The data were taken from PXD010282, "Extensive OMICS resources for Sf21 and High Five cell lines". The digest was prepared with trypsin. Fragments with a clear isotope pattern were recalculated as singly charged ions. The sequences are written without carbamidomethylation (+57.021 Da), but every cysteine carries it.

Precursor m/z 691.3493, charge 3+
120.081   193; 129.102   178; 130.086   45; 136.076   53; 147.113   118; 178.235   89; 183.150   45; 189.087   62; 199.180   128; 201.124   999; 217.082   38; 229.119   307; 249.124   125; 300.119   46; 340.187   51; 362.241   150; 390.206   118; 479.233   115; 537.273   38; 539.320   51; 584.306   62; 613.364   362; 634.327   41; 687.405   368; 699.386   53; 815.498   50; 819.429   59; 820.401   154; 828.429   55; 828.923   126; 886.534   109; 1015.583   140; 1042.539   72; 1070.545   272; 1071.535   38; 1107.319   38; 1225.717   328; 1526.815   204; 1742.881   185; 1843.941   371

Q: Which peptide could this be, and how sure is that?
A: DITSEEGDPLEAKPLDSKK (0.99)

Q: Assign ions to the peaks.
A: [(129.102, "y1-H2O"), (130.086, "y1-NH3"), (147.113, "y1"), (189.087, "internal-TS"), (201.124, "a2"), (217.082, "internal-SE"), (229.119, "b2"), (340.187, "internal-PLE"), (362.241, "y3"), (539.320, "internal-PLEAK"), (613.364, "y11(2+)"), (687.405, "y6"), (699.386, "y13(2+)"), (815.498, "y7"), (819.429, "y15-H2O(2+)"), (828.429, "y15(2+)"), (886.534, "y8"), (1015.583, "y9"), (1225.717, "y11"), (1526.815, "y14"), (1742.881, "y16"), (1843.941, "y17")]

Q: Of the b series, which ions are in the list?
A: b2.

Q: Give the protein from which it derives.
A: Cleavage and polyadenylation specificity factor subunit 1 (LOC113499249, A0A7E5W4M1, Trichoplusia ni), residues 166 to 184.

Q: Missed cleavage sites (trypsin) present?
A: After K18; 1 in total.